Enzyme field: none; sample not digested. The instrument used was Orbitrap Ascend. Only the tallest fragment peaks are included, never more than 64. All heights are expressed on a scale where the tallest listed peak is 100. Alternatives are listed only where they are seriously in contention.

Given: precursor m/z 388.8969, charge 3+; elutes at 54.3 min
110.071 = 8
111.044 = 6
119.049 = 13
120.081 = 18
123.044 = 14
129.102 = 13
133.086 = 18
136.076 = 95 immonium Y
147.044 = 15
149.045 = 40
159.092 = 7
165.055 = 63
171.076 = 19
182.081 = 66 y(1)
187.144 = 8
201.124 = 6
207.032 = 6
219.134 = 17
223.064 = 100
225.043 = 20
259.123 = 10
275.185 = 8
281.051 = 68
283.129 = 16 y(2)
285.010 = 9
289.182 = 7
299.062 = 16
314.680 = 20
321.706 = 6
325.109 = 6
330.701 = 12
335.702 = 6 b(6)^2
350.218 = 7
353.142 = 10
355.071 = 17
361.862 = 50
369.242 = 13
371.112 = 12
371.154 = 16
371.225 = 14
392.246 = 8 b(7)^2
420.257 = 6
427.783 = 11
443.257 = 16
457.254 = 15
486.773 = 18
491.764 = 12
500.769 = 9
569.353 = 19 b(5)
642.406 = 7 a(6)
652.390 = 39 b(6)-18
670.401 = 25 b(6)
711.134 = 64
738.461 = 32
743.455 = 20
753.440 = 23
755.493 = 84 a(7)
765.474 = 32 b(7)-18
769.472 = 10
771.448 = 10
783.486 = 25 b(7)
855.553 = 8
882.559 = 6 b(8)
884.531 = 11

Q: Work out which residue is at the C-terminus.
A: It is tyrosine (Y).

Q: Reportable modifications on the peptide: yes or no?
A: No, there is none to report.

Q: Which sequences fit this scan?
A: RKGINTLVTY
Estimated confidence: 99%
Runners-up: none in contention

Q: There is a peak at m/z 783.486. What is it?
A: What appears at m/z 783.486 is b(7), namely the first 7 residues (RKGINTL), charge 1+.

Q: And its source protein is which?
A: Cytochrome c oxidase subunit 5A, mitochondrial (COX5A, P20674), residues 71 to 80.

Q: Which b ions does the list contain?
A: b5, b6, b7 and b8.

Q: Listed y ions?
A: y1 and y2.